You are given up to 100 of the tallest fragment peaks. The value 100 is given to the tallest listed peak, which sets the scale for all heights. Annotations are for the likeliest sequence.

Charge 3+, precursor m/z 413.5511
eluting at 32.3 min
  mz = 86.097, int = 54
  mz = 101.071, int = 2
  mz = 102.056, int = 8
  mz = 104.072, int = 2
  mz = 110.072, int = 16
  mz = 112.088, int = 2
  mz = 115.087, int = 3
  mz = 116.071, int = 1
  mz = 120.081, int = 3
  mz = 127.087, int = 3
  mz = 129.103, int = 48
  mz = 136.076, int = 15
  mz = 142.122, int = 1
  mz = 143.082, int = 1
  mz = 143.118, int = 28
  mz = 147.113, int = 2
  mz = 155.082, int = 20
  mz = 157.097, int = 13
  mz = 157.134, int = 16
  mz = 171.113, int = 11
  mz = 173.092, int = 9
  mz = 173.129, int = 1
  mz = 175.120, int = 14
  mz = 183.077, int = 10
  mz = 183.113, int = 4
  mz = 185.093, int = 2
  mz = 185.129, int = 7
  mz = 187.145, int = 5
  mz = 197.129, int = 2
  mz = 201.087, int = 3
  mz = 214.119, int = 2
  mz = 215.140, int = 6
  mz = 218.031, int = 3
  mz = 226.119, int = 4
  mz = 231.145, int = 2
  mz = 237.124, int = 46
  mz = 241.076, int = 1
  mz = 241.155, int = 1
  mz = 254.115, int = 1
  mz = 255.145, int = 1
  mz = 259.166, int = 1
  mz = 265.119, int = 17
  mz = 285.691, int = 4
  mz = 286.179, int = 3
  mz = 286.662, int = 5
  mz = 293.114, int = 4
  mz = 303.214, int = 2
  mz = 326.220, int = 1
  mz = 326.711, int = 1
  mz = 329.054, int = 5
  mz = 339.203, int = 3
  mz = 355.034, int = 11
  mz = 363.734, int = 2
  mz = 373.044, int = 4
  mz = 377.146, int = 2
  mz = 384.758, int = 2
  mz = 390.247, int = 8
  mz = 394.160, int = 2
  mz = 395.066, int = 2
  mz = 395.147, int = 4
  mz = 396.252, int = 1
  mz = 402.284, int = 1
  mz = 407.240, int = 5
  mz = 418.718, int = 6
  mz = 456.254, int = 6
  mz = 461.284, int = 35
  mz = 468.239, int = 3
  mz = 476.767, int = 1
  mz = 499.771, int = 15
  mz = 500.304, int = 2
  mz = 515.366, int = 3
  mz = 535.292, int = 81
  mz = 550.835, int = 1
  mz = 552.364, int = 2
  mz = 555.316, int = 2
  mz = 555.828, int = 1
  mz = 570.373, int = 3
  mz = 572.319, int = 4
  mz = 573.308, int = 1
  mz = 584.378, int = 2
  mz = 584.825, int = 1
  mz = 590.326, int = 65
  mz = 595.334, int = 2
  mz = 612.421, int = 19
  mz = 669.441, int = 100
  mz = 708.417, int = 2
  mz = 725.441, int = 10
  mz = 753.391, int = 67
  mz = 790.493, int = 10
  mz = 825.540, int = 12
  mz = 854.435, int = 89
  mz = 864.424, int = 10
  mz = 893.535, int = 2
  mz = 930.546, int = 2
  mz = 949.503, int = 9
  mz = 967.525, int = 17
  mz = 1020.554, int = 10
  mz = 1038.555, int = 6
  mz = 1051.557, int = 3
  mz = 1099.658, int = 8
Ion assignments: 175.120 y(1); 303.214 y(2); 390.247 y(3); 461.284 y(4); 231.145 y(4) 2+; 590.326 y(5); 753.391 y(6); 854.435 y(7); 967.525 y(8); 1038.555 y(9); 201.087 b(2); 572.319 y(5)-H2O; 286.662 y(5)-H2O 2+; 418.718 y(7)-H2O 2+; 949.503 y(8)-H2O; 1020.554 y(9)-H2O; 183.077 b(2)-H2O; 254.115 b(3)-H2O; 102.056 a(1); 173.092 a(2); 115.087 AA-CO internal; 143.082 AA internal; 157.134 AL-CO internal; 185.129 AL internal; 187.145 LT-CO internal; 197.129 LT-H2O internal; 215.140 LT internal; 237.124 TY-CO internal; 265.119 TY internal; 286.179 ALT internal; 293.114 YE internal; 394.160 TYE internal; 86.097 L/I immonium; 112.088 R-NH3 immonium; 136.076 Y immonium
Proposed peptide: EAALTYEASKR, very strong
Mods: none | Error: +1.0 ppm | Backbone bonds with an ion: 9 of 10 | From protein: Gamma-tubulin complex component 6 (TUBGCP6, Q96RT7) | Residues: 284-294 | Protein's organism: Homo sapiens | Stretches of unproven order: E1-A2

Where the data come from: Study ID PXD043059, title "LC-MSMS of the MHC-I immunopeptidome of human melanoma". Sample from Homo sapiens. Sample details: extract: MHC class I immunoprecipitated peptides. Digestion: none; peptides measured without protease treatment. The mass spectrometer was orbitrap.